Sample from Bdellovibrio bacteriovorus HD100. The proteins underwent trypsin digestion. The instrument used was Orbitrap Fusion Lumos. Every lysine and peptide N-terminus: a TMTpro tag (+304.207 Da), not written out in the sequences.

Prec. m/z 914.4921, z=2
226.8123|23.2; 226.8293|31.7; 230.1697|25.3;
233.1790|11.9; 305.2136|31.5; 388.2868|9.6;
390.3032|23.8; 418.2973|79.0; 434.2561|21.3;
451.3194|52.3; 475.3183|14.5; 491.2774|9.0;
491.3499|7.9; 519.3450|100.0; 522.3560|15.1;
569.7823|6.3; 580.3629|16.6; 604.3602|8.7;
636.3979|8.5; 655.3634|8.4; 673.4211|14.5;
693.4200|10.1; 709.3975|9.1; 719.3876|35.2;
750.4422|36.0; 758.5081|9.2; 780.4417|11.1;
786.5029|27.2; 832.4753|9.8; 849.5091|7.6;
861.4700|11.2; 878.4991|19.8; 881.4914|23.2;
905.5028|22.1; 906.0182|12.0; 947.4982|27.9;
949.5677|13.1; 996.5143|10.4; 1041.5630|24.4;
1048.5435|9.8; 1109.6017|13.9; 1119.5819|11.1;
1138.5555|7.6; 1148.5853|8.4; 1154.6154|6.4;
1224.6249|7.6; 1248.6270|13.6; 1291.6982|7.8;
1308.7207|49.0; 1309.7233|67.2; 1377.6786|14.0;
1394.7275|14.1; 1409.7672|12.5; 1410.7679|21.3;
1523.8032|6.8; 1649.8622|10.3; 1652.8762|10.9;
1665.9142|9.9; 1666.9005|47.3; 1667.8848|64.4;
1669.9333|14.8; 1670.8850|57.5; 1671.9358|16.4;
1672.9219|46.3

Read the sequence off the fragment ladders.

The precursor has m/z 914.4921 and charge 2+, which gives a neutral mass of 1826.970 Da.

Reading the y ions from the C-terminus, with water plus a proton (19.018) as the start:
y1 451.3194: +432.3016 = K(+304.21)
y2 580.3629: +129.0435 = E
y3 709.3975: +129.0346 = E
y4 780.4417: +71.0442 = A
y5 881.4914: +101.0497 = T
y6 996.5143: +115.0229 = D
y7 1109.6017: +113.0874 = L/I
y8 1224.6249: +115.0232 = D
y10 1394.7275: +170.1026 = a mass that would fit A + V, or G + L/I
Beyond the last y ion, up to the whole peptide (MH+): 433.25 = E with the terminal +304.21

From the N-terminus, the b series, with one proton (1.007) as its origin:
b1 434.2561: +433.2488 = E with the terminal +304.21
b2 491.2774: +57.0213 = G
b3 604.3602: +113.0828 = L/I
b4 719.3876: +115.0274 = D
b5 832.4753: +113.0877 = L/I
b6 947.4982: +115.0229 = D
b7 1048.5435: +101.0453 = T
b8 1119.5819: +71.0384 = A
b9 1248.6270: +129.0451 = E
b10 1377.6786: +129.0516 = E
From the last b ion up to MH+ less water: 432.29 = K(+304.21)

So the match is EGLDLDTAEEK, and its mass works out to 1826.976 Da. Caveat: nothing in these steps tells L from I.

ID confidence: very high, 99%
Peak labels: cleaved tag 305.2136, b1 434.2561, y1 451.3194, b2 491.2774, y2 580.3629, b3 604.3602, y3 709.3975, b4 719.3876, y4 780.4417, b5 832.4753, y5 881.4914, b6 947.4982, y6 996.5143, b7 1048.5435, y7 1109.6017, b8 1119.5819, y8 1224.6249, b9 1248.6270, b10 1377.6786, y10 1394.7275